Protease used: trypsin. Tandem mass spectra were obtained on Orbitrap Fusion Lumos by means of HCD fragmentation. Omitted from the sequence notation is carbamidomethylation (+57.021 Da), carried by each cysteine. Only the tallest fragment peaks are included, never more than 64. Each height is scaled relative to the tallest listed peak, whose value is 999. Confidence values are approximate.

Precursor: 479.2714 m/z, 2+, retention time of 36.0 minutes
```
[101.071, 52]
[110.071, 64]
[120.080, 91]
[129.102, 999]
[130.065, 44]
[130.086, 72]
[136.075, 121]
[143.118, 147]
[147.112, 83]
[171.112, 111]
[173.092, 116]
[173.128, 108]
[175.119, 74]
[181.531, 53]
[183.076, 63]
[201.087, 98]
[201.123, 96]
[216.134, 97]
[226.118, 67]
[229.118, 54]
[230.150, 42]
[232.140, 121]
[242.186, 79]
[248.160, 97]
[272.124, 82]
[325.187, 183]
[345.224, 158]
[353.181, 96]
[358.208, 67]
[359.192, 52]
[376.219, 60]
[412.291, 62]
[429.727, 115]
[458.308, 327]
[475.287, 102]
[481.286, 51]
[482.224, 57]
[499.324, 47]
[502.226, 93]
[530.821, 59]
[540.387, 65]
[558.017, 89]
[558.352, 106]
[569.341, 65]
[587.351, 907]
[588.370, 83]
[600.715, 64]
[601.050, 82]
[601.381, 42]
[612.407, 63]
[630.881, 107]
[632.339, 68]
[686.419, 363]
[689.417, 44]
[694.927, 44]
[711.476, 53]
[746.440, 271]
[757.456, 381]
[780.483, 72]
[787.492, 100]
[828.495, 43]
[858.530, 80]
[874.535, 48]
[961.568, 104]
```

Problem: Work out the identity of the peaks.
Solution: y1+ +R (175.119), y2+ +G (232.140), y3+ +L (345.224), y4+ +L (458.308), y5+ +E (587.351), y6+ +V (686.419), y7+ +A (757.456), y8+ +A (828.495), b2+ +EA (201.087), b3+ +A (272.124), y5-H2O+ (569.341), b2-H2O+ (183.076), b4-H2O+ (353.181), b5-H2O+ (482.224), a2+ (173.092)

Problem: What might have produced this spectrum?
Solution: EAAVELLGR
P(correct): 99%
Other contenders: none found

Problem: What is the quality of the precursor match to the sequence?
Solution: -0.9 ppm, based on a calculated m/z of 479.2718.

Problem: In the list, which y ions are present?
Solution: y1, y2, y3, y4, y5, y6, y7 and y8.

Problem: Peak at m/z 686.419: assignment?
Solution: m/z 686.419 is labelled y6+, which refers to the last 6 residues (VELLGR), charge 1+.